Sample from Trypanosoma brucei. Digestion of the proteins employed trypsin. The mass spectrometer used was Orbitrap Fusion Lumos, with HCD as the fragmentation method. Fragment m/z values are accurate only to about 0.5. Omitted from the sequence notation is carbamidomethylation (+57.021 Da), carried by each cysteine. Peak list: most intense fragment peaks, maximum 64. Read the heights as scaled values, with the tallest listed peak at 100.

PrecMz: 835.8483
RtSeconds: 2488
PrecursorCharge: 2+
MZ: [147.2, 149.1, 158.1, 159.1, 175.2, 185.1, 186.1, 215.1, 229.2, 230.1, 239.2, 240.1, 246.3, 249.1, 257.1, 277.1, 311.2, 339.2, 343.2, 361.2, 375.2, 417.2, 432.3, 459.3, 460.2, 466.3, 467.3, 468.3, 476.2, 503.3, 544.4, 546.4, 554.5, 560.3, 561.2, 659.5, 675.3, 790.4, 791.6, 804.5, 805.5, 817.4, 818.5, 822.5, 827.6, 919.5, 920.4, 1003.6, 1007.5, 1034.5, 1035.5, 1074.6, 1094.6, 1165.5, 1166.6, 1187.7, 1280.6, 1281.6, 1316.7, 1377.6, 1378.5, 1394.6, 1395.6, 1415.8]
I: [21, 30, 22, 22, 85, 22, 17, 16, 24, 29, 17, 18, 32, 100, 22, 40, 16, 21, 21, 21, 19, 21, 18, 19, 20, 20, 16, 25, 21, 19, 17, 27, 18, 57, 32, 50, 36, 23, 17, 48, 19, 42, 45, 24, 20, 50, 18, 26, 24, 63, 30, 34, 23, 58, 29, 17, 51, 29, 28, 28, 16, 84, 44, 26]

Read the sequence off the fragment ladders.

The uncharged mass of the precursor at m/z 835.8483 (2+) is 1669.682 Da.

y fragments, read from the C-terminus, starting with one water and one proton (19.018):
y1 175.2: +156.2 = R
y3 417.2: +242.0 = a gap that may be E + L/I, or K/Q + N (this step gives no order)
y4 546.4: +129.2 = E
y5 675.3: +128.9 = E
y6 804.5: +129.2 = E
y7 919.5: +115.0 = D
y8 1034.5: +115.0 = D
y9 1165.5: +131.0 = M
y10 1280.6: +115.1 = D
y11 1394.6: +114.0 = N
MH+ - last y ion: 276.1 = a gap that may be E + F, or E + M(+15.99), or L/I + Y (this step gives no order)

The steps fix [276.1 Da]NDMDDEEE[242.0 Da]R, where a mass stands for residues that they leave open.

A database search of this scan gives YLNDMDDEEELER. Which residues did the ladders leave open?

The gap of 276.1 is YL, calculated 276.147.
The gap of 242.0 is LE, calculated 242.127.
Calculated mass 1669.678 Da; observed 1669.682 Da.

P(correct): 0.99
Annotation: a_2 249.1, y_1 175.2, y_11 1394.6, y_8 1034.5, y_9 1165.5, y_10 1280.6, y_7 919.5, y_6 804.5, y_11 M+1 1395.6, b_2 277.1, y_5 675.3, y_8 M+1 1035.5, y_9 M+1 1166.6, y_10 M+1 1281.6, y_4 546.4, y_1-NH3 158.1, y_3 417.2, y_7 2+ 460.2, y_6 M+1 805.5, y_7 M+1 920.4